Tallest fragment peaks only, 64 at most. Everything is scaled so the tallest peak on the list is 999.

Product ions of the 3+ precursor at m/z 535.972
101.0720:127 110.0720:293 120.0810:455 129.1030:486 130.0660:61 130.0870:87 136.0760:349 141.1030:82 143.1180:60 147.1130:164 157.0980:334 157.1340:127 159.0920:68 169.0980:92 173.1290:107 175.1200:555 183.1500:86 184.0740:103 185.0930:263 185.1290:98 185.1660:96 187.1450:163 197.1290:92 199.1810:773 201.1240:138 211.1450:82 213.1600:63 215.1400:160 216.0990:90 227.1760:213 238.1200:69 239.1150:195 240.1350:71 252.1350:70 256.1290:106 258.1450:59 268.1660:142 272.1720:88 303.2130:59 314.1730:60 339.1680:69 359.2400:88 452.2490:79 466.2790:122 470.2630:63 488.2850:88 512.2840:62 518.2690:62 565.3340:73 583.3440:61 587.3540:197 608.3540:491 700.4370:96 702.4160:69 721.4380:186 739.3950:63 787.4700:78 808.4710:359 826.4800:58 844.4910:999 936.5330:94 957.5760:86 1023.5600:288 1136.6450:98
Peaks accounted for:
immonium Q: 101.0720
immonium Y: 136.0760
a2: 157.0980
y1: 175.1200
b2: 185.0930
b3-H2O: 238.1200
b3: 256.1290
y2: 303.2130
b4-H2O: 339.1680
b5-H2O: 452.2490
y3: 466.2790
b5: 470.2630
y9++: 512.2840
b6-H2O: 565.3340
b6: 583.3440
y5: 608.3540
y6: 721.4380
y7: 808.4710
y8: 936.5330
y9: 1023.5600
y10: 1136.6450
Possible identities:
- SPATLLSQSLAAYKR, 0.99
Share of listed intensity explained: 36% | Protein: Uncharacterized protein (NCU09658, Q7S265) | Protein positions: 775-789 | Neutral mass: 1604.894 Da | Residues the ladder does not order: S1-P2, T4-L5

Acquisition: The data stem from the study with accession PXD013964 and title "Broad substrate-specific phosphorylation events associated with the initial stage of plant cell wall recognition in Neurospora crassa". Sampled organism(s): Neurospora crassa. Recorded for this sample: strain: FGSC 2489; genotype: wild type; medium: Vogel's salts, pre-grown on 2% sucrose; treatment: D-xylose; dose: 2 mM; time: 2 minute. The protease used was trypsin. The mass spectrometer was Q Exactive.